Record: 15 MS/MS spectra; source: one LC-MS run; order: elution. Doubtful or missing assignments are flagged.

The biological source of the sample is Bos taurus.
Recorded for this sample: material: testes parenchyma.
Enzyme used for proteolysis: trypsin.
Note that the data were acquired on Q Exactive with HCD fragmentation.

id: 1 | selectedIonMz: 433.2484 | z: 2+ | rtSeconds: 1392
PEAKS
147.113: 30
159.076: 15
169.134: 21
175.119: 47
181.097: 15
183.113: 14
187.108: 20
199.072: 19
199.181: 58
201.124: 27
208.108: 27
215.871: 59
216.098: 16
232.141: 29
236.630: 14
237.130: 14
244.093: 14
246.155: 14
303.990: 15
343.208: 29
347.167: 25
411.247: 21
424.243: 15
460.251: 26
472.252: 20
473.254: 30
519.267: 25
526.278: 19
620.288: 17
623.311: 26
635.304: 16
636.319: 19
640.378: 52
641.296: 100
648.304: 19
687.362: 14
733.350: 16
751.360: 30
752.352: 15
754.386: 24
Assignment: QPPTVPAR
How sure: low
Assignments: 175.12 y1, 246.16 y2, 343.21 y3, 640.38 y6, 208.11 b2-H2O, 424.24 p-H2O²⁺

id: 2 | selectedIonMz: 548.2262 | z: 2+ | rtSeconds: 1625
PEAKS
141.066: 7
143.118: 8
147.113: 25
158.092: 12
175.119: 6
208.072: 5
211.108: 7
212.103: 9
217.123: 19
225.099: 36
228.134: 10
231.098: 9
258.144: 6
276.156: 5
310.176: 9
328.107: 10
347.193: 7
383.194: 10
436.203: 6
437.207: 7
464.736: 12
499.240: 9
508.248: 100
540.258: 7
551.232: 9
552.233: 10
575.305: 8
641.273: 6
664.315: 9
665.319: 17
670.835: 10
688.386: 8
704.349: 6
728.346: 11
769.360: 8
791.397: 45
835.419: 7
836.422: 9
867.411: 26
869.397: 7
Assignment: not identified

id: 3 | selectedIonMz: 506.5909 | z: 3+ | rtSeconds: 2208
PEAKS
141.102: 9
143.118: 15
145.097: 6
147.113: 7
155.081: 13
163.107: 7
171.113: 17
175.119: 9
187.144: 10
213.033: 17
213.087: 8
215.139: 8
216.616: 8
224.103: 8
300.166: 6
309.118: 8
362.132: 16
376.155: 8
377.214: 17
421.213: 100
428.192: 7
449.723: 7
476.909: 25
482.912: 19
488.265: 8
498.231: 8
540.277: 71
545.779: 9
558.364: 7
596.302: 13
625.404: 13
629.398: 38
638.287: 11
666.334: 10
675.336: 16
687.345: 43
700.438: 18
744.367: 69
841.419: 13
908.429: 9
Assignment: no peptide assigned

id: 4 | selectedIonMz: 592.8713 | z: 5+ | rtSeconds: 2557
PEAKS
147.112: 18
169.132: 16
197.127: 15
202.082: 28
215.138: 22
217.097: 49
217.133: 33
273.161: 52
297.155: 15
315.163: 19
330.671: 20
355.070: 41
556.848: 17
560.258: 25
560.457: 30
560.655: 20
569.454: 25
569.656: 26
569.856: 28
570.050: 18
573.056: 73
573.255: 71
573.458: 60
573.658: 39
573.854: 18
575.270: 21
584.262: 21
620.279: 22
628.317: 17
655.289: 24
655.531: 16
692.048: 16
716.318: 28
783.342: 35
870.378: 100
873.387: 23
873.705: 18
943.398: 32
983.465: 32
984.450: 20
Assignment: VPFDAATLHTSTAM[Oxidation]AAQHGM[Oxidation]DDDGRGQK
How sure: low
Assignments: 147.11 y1, 273.16 y5²⁺, 330.67 y6²⁺, 573.06 y27⁵⁺, 197.13 b2, 315.16 y3-NH3, 169.13 a2, 573.26 y27⁵⁺ isotope, 573.46 y27⁵⁺ 2nd isotope, 573.66 y27⁵⁺ 3rd isotope
Further peaks fit a co-eluting peptide: NSLSYDC[Carbamidomethyl]IGR (2+), giving 202.08 b2, 620.28 y5, 783.34 y6, 870.38 y7, 983.47 y8

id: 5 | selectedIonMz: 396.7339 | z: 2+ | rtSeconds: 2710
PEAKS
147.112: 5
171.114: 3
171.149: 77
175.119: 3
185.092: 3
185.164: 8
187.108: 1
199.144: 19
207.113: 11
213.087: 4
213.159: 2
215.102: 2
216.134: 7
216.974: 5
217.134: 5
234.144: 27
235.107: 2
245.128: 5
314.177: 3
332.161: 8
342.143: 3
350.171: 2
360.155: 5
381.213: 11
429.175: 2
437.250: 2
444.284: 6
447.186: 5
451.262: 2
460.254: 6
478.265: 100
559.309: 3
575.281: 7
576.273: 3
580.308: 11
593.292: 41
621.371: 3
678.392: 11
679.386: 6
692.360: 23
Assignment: not identified

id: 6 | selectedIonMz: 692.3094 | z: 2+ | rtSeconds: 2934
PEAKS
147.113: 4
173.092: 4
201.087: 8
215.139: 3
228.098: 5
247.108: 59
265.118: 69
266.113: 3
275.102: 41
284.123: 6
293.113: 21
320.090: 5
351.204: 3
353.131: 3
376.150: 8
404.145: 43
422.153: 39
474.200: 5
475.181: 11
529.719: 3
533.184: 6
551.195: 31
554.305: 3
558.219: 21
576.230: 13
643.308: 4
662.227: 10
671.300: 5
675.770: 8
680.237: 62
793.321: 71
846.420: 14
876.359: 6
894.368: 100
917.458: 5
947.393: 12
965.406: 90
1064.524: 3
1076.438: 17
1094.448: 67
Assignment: unassigned

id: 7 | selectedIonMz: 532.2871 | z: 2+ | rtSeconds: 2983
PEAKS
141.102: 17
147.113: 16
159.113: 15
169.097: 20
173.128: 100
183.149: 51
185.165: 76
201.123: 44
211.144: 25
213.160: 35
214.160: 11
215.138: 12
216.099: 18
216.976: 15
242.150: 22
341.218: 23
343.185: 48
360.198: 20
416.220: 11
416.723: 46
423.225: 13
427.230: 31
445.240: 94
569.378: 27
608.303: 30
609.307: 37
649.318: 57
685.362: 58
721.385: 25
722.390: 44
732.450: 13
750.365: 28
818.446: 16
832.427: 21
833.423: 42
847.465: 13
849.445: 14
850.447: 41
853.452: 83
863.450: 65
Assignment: TVITPEFEK
How sure: high
Modified residues: none
Elemental formula: C49H78N10O16
Monoisotopic mass: 1062.5597 Da
Bonds covered: 5 of 8
Assignments: 147.11 y1, 423.23 y3, 649.32 y5, 750.37 y6, 863.45 y7, 201.12 b2, 173.13 a2
Further peaks fit a co-eluting peptide: VLQLYPSNK (2+), giving 213.16 b2, 341.22 b3, 445.24 y4, 608.30 y5, 721.39 y6, 849.45 y7

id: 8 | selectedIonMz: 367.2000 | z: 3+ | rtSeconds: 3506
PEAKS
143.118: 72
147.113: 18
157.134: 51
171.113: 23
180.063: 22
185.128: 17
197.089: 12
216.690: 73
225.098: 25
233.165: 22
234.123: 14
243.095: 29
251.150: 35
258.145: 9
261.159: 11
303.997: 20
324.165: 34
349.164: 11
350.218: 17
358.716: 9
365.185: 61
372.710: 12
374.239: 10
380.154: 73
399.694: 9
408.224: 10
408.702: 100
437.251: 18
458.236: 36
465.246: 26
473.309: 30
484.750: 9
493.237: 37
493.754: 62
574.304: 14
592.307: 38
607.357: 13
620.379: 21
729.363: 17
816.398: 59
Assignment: LGIPC[Carbamidomethyl]VSPEK
How sure: very low
Assignments: 147.11 y1, 816.40 y7, 408.70 y7²⁺, 465.25 y8²⁺, 493.75 y9²⁺, 171.11 b2, 258.15 y2-H2O, 399.69 y7-H2O²⁺, 484.75 y9-H2O²⁺, 143.12 a2

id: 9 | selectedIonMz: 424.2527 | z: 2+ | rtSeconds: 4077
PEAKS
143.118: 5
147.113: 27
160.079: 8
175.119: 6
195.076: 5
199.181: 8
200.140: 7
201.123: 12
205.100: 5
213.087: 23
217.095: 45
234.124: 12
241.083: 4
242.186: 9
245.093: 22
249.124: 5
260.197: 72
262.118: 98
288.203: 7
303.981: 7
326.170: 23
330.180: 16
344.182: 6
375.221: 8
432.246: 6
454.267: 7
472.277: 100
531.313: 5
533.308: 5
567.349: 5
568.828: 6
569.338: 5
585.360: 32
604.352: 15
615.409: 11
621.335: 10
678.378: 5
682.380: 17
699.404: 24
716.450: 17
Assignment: MTLELIK
How sure: moderate
Assignments: 147.11 y1, 260.20 y2, 615.41 y5, 716.45 y6, 242.19 y2-H2O, 205.10 a2
Further peaks fit a co-eluting peptide: FNIPDLK (2+), giving 262.12 b2, 375.22 y3, 472.28 y4, 585.36 y5, 699.40 y6

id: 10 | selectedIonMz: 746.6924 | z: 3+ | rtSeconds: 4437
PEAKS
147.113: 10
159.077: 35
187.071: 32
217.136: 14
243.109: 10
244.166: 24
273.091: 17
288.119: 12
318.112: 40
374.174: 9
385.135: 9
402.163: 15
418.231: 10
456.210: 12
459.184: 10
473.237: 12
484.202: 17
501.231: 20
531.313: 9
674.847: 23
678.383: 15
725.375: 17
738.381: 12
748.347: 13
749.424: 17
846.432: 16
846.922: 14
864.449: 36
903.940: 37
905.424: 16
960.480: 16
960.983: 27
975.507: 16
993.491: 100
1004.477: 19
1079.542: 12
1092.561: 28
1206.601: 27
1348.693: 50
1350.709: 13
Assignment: unassigned

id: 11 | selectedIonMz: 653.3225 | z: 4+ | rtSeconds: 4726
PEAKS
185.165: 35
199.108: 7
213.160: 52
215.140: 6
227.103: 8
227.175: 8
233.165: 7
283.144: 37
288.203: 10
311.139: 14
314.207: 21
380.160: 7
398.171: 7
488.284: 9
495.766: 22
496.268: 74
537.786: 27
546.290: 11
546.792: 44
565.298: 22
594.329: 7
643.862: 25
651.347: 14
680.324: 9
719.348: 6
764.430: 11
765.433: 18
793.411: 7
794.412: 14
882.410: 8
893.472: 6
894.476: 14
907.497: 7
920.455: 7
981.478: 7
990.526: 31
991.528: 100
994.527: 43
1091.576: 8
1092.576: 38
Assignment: no peptide assigned
Part of the spectrum fits: VLTPELYAELR (2+), giving 213.16 b2, 288.20 y2, 314.21 b3, 488.28 y4, 651.35 y5, 764.43 y6, 893.47 y7, 990.53 y8, 1091.58 y9

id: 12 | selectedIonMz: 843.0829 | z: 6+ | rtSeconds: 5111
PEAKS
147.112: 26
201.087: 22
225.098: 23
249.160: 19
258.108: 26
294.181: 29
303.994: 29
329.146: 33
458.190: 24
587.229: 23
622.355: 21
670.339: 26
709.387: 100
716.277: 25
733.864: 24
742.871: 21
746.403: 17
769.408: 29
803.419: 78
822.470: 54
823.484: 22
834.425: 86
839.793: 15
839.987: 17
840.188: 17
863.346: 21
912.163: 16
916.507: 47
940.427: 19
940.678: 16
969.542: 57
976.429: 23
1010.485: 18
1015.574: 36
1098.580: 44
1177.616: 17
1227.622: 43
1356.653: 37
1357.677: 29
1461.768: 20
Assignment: none found
Part of the spectrum fits: AEQEEEFISNTLFK (2+), giving 147.11 y1, 201.09 b2, 294.18 y2, 329.15 b3, 458.19 b4, 587.23 b5, 622.36 y5, 709.39 y6, 716.28 b6, 822.47 y7, 863.35 b7, 969.54 y8, 976.43 b8, 1098.58 y9, 1227.62 y10

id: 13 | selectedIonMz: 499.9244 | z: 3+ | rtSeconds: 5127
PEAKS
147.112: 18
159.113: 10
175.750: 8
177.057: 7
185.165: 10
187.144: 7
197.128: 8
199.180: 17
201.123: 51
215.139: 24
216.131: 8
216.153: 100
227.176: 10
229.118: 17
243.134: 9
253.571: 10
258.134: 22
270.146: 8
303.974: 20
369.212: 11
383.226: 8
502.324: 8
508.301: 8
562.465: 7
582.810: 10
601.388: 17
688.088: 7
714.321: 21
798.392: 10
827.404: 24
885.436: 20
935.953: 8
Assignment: unknown

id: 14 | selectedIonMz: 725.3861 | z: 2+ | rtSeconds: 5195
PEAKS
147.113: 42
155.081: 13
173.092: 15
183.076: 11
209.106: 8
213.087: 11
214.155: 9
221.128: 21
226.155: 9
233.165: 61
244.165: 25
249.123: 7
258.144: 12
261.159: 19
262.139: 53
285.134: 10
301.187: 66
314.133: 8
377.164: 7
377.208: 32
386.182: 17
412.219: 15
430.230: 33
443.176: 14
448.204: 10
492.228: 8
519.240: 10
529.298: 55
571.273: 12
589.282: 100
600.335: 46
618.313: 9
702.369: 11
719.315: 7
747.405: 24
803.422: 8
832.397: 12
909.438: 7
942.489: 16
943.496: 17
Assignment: no reliable match

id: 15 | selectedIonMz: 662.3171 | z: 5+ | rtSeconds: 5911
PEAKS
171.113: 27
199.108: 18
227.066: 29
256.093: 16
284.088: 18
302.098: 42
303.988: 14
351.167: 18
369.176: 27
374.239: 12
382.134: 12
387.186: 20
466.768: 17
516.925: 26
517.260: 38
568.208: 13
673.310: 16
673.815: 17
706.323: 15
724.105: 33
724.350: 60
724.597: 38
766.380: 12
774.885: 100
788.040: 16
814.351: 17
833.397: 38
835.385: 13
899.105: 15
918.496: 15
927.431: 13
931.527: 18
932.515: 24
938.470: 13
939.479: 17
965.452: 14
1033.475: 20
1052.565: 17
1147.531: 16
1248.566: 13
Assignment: EDGLPTGYLFVWHEDPPAHLFEHMDLNK
How sure: high
Modified residues: none
Elemental formula: C153H215N37O44S
Monoisotopic mass: 3306.5444 Da
Bonds covered: 6 of 27
Assignments: 374.24 y3, 1033.48 y8, 774.89 y13²⁺, 516.93 y13³⁺, 965.45 y16²⁺, 788.04 y19³⁺, 302.10 b3, 227.07 b2-H2O, 284.09 b3-H2O, 382.13 int. HED, 517.26 y13³⁺ isotope